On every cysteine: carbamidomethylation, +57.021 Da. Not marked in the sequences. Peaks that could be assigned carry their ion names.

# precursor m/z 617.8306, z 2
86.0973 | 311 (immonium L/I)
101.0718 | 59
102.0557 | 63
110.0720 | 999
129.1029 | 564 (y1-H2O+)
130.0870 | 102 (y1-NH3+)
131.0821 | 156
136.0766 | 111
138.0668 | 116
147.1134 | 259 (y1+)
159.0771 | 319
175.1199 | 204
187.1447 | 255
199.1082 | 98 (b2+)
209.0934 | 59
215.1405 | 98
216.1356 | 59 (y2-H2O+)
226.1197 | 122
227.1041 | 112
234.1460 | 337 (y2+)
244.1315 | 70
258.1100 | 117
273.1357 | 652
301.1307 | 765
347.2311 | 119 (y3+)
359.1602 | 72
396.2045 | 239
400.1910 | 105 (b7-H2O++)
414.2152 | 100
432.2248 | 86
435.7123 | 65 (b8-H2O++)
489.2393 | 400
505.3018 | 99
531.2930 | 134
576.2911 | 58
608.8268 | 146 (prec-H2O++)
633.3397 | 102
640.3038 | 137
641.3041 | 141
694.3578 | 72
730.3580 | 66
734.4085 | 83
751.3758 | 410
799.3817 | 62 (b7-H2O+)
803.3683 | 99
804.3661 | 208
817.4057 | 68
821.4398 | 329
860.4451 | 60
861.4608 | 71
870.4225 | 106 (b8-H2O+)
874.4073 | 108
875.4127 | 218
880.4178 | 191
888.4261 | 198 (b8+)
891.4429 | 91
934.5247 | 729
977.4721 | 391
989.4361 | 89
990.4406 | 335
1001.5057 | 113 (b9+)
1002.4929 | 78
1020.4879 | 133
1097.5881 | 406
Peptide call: TPIRDSM(+15.99)ALSK
Conf.: good
Modified residues: oxidation on M7; Calculated mass: 1233.6387 Da; Precursor mass error: +6.4 ppm; Explained intensity: 21%; Backbone bonds with an ion: 4 of 10; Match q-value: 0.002; Source protein: L-serine dehydratase/L-threonine deaminase (SDS, P20132); Protein positions: 11-21; Taxon: Homo sapiens; Order taken from the database: T1-P2, I3-A8

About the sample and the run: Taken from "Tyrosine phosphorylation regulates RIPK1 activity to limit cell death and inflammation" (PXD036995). Derived from Homo sapiens. Sample conditions: strain: HEK293T; material: cells; genotype: overexpression of Flag-tagged human RIPK1; treatment: anti-Flag pull-down of Flag-RIPK1; extract: anti-Flag immunoprecipitate, in-gel tryptic digest. Digestion enzyme: trypsin. Spectra were recorded on Orbitrap Fusion using HCD fragmentation.